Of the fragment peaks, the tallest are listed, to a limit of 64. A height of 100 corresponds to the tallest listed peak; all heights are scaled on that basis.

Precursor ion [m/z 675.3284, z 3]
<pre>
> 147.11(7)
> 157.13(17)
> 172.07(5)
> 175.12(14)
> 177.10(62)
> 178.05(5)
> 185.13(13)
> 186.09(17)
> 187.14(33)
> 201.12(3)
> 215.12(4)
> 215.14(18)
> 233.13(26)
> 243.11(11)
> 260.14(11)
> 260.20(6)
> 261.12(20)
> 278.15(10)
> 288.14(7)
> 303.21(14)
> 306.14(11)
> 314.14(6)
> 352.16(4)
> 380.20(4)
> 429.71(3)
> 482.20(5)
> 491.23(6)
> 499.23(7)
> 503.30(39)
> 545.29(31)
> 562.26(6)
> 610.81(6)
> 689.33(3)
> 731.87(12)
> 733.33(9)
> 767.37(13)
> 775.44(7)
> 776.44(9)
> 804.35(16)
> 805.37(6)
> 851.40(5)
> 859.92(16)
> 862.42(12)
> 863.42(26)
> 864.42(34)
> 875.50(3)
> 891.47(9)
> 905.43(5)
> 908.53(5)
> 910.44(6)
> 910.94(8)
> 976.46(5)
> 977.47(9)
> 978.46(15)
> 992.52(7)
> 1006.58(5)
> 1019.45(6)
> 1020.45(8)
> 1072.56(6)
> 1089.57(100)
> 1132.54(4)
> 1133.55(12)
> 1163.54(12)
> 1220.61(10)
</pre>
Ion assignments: y1 +R (175.12), y2 +K (303.21), y7 (891.47), y8 +T (992.52), y9 +P (1089.57), y9++ (545.29), y10 +M (1220.61), y10++ (610.81), y13++ +GNA (731.87), y14++ +A (767.37), y16++ +GQ (859.92), y17++ +T (910.44), b2 +[+57.0215]-FT (306.14), b4 +GQ (491.23), b5 +A (562.26), b7 +GN (733.33), y9-NH3 (1072.56), y16-NH3++ (851.40), b2-H2O (288.14), a1 (177.10), a2 (278.15), internal-GN (172.07), internal-GQ (186.09), internal-AGN (243.11), internal-GQAG (314.14), y17++ isotope (910.94)
Candidate peptides:
- [+57.0215]-FTGQAGNAMPTSC[+57.0215]VLEKR: strong
Modified residues: carbamidomethylation on the N-terminus and carbamidomethylation on C13 | Intensity explained: 49% | Bond coverage: 11 of 17 | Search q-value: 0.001

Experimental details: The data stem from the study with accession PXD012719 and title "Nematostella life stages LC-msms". Source organism: Nematostella vectensis. Proteins were proteolysed with trypsin. Spectra were recorded on Q Exactive using HCD fragmentation.